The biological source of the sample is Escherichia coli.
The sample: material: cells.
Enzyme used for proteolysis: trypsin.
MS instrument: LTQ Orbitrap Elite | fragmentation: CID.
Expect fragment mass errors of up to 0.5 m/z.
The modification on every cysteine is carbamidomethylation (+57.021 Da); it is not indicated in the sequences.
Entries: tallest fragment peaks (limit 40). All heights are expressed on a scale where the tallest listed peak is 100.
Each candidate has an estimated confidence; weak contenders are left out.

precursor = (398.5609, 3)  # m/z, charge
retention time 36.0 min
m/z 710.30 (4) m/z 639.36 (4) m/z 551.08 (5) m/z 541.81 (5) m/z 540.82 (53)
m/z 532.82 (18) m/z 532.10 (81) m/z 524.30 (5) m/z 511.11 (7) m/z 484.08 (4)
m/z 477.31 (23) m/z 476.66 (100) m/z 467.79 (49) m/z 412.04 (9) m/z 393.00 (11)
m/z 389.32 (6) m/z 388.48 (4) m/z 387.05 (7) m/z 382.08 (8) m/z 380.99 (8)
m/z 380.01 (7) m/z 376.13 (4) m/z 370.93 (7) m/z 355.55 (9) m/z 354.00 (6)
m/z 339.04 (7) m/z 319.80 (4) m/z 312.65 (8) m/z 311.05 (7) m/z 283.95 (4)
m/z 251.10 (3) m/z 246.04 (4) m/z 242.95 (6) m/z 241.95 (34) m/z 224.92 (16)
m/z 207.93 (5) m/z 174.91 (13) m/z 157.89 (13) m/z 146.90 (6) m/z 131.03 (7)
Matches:
- IQELAQNIHK	99%
Modifications: none; Calculated monoisotopic mass: 1192.6564 Da; Bond coverage: 8 of 9; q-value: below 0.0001; Protein: Inducible lysine decarboxylase (cadA, P0A9H4); Residues: 586-595; Organism: Escherichia coli; Order not fixed by the main ion series: N7-I8
Ions assigned:
mz,ion
146.90,y1+
283.95,y2+
511.11,y4+
639.36,y5+
710.30,y6+
355.55,y6++
412.04,y7++
476.66,y8++
540.82,y9++
241.95,b2+
370.93,b3+
484.08,b4+
524.30,b9++
380.01,y3-NH3+
467.79,y8-H2O++
224.92,b2-NH3+
354.00,b3-NH3+